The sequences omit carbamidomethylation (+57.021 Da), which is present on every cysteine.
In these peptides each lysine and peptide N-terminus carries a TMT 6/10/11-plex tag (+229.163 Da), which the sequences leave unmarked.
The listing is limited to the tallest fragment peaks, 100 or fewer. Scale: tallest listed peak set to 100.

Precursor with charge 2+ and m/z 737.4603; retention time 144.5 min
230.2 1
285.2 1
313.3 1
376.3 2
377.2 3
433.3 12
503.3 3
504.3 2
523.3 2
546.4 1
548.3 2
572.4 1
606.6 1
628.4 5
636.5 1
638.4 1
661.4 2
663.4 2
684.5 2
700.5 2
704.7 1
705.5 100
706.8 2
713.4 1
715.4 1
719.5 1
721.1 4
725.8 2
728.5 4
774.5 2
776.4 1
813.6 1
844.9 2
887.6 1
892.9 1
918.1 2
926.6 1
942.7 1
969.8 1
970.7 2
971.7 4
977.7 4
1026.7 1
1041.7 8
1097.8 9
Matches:
  M[+15.9949]PLLLIDGK: 0.99
Calculated mass: 1472.9042 Da
Mass error: +1.2 ppm
Intensity explained: 21%
Backbone bonds with an ion: 5 of 8
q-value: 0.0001
Taxon: Homo sapiens
Measured neutral mass: 1472.906 Da
Explained peaks:
- y1, 376.3
- b1, 377.2
- y2, 433.3
- y3, 548.3
- prec-H2O 2+, 728.5
- y5, 774.5
- b7, 1041.7
- y8, 1097.8

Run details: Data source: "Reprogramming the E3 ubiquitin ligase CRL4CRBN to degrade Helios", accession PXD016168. The sample derives from Homo sapiens. The protein sample was treated with trypsin for digestion. Note that the data were acquired on Orbitrap Fusion Lumos with CID fragmentation. Low-resolution MS/MS; allow 0.5 m/z on fragment masses.